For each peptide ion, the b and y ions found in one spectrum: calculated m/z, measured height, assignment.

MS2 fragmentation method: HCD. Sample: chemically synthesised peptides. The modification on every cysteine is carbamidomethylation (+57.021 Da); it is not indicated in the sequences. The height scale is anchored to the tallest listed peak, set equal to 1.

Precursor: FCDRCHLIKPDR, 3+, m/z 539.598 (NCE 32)
175.119 0.67 (y1); 258.150 0.08 (y4++); 290.146 0.02 (y2); 308.106 0.05 (b2);
314.692 0.04 (y5++); 371.235 0.16 (y6++); 387.199 0.73 (y3); 423.133 0.04 (b3);
438.666 0.94 (b6++); 439.764 0.04 (y7++); 495.208 0.78 (b7++); 515.294 0.75 (y4);
519.779 0.02 (y8++); 551.750 0.20 (b8++); 579.234 0.03 (b4); 597.830 0.13 (y9++);
615.797 0.07 (b9++); 628.378 1.00 (y5); 655.343 0.27 (y10++); 721.837 0.17 (b11++);
735.359 0.31 (y11++); 739.265 0.08 (b5); 741.462 0.26 (y6); 876.324 0.49 (b6);
989.408 0.13 (b7); 1102.492 0.10 (b8)

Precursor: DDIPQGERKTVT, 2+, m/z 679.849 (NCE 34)
120.066 0.02 (y1); 219.134 0.03 (y2); 231.061 0.22 (b2); 320.182 0.01 (y3);
344.145 0.06 (b3); 395.725 0.01 (y7++); 441.198 0.01 (b4); 448.277 0.01 (y4);
459.754 0.05 (y8++); 508.280 1.00 (y9++); 564.822 0.11 (y10++); 570.786 0.04 (b10++);
604.378 0.05 (y5); 620.320 0.02 (b11++); 622.336 0.02 (y11++); 733.420 0.03 (y6);
790.442 0.17 (y7); 911.422 0.01 (b8); 918.500 0.11 (y8); 1015.553 0.54 (y9);
1039.517 0.01 (b9); 1128.637 0.01 (y10); 1140.564 0.01 (b10)

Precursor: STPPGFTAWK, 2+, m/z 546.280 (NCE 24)
147.113 0.01 (y1); 189.087 0.04 (b2); 286.140 0.01 (b3); 333.192 0.01 (y2);
383.193 0.01 (b4); 403.713 0.02 (y7++); 452.240 1.00 (y8++); 502.764 0.01 (y9++);
505.277 0.01 (y4); 709.367 0.01 (y6); 759.367 0.01 (b8); 806.420 0.06 (y7);
903.472 0.10 (y8)

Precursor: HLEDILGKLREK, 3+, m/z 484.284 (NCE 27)
147.113 0.45 (y1); 251.150 0.44 (b2); 337.221 0.09 (y5++); 365.732 0.26 (y6++);
422.274 0.25 (y7++); 432.257 0.12 (y3); 478.816 0.71 (y8++); 495.220 0.88 (b4);
545.341 0.46 (y4); 600.851 0.73 (y10++); 608.304 0.95 (b5); 652.870 0.18 (b11++);
657.393 0.82 (y11++); 673.436 0.19 (y5); 721.388 0.18 (b6); 730.457 1.00 (y6);
778.409 0.11 (b7); 843.541 0.15 (y7)

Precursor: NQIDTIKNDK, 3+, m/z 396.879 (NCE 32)
147.113 0.19 (y1); 243.109 0.10 (b2); 252.642 0.09 (y4++); 262.140 0.10 (y2);
309.184 0.12 (y5++); 356.193 0.02 (b3); 359.708 0.37 (y6++); 376.183 0.42 (y3);
407.227 0.01 (b7++); 417.222 1.00 (y7++); 464.248 0.01 (b8++); 473.764 0.19 (y8++);
504.278 0.47 (y4); 537.793 0.01 (y9++); 617.362 0.19 (y5); 718.409 0.12 (y6);
833.436 0.16 (y7); 946.520 0.01 (y8)

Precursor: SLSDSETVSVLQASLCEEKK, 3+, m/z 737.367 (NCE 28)
147.113 0.04 (y1); 201.123 0.36 (b2); 275.208 0.05 (y2); 288.155 0.06 (b3);
403.182 0.02 (b4); 490.214 0.01 (b5); 603.313 0.04 (y10++); 619.257 0.03 (b6);
693.324 0.06 (y5); 696.364 0.11 (y12++); 745.898 0.07 (y13++); 796.422 0.19 (y14++);
806.408 0.04 (y6); 860.943 0.09 (y15++); 893.440 0.14 (y7); 904.459 0.24 (y16++);
961.972 0.16 (y17++); 964.477 0.17 (y8); 1005.474 1.00 (b10); 1005.488 1.00 (y18++);
1092.535 0.15 (y9); 1205.620 0.19 (y10); 1304.688 0.05 (y11); 1391.720 0.15 (y12)

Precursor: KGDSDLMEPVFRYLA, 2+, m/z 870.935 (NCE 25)
186.124 0.05 (b2); 301.151 0.24 (b3); 388.183 0.04 (b4); 503.210 0.36 (b5);
522.303 0.11 (y4); 610.287 0.02 (b11++); 616.294 0.21 (b6); 669.372 0.11 (y5);
688.337 0.22 (b12++); 747.334 0.27 (b7); 768.440 0.03 (y6); 769.869 0.21 (b13++);
806.887 0.05 (y14++); 826.411 0.85 (b14++); 865.493 1.00 (y7); 876.377 0.61 (b8);
994.536 0.33 (y8); 1072.498 0.09 (b10); 1125.576 0.29 (y9); 1219.566 0.04 (b11);
1238.660 0.24 (y10); 1353.687 0.04 (y11); 1440.719 0.05 (y12); 1612.768 0.02 (y14)